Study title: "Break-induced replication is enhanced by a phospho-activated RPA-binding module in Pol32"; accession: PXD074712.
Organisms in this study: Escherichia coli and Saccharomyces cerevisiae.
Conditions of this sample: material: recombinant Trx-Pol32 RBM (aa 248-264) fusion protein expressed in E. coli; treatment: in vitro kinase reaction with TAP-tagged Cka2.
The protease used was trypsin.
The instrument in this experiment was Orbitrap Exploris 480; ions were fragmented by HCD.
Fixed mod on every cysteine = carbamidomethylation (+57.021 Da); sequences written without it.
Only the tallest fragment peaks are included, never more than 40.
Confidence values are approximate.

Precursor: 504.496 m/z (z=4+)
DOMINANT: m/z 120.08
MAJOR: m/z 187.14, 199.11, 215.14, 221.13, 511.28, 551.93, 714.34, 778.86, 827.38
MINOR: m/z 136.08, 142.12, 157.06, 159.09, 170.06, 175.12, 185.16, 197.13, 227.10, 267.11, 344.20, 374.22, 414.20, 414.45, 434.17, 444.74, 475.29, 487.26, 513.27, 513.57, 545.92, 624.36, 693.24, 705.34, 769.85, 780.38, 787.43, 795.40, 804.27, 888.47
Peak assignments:
mz,ion
175.12,y1
374.22,y3
511.28,y4
624.36,y5
787.43,y6
888.47,y7
444.74,y7²⁺
513.27,y8²⁺
714.34,y12²⁺
778.86,y13²⁺
827.38,y14²⁺
551.93,y14³⁺
414.20,y14⁴⁺
215.14,b2
705.34,y12-H2O²⁺
769.85,y13-H2O²⁺
197.13,b2-H2O
344.20,b3-H2O
187.14,a2
199.11,internal-PE-CO
227.10,internal-PE
120.08,Imm-F
136.08,Imm-Y
414.45,y14⁴⁺ 13C
Candidate sequences:
- ITFPEGSEEHTYLHAQR (secure, 99%)
Molecular formula: C89H131N25O29; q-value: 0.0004; Source protein: Pyruvate dehydrogenase E1 component (aceE, P0AFG9); Residues: 440-456; Protein's organism: Escherichia coli; Observed mass: 2013.955 Da; Cleavage: one end was not made by the enzyme